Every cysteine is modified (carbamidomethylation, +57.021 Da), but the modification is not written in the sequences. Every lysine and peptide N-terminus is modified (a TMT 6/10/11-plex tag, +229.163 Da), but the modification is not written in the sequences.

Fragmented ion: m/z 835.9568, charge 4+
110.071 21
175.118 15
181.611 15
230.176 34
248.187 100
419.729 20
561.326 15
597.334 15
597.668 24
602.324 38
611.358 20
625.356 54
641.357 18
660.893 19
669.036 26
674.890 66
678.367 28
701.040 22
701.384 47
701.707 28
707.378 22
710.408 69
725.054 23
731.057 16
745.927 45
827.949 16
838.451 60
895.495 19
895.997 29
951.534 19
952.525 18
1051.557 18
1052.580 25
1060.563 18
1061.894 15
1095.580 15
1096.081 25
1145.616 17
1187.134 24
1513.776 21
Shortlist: {"TKHSQVFSTAEDNQSAVTIHVLQGER": 0.90}
Mods: only the fixed ones; Calculated mass: 3339.7577 Da; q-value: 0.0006; Protein match: Chaperone protein DnaK (dnaK, P0A6Z0); Position in protein: 420-445; Measured neutral mass: 3339.798 Da; Termini: one end was not made by the enzyme; Residues whose order the peaks leave open: T1-V17, H20-V21, L22-E25
Interpreted peaks: 110.071 -> immonium H | 175.118 -> y1 | 419.729 -> y7++ | 602.324 -> y5 | 710.408 -> int. KHSQ | 838.451 -> y7 | 951.534 -> y8 | 1052.580 -> y9

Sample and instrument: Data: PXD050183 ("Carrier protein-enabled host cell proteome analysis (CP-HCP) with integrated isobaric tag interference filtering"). Source species: Escherichia coli. Protease for the digest: trypsin. Which instrument and fragmentation? Orbitrap Fusion and HCD.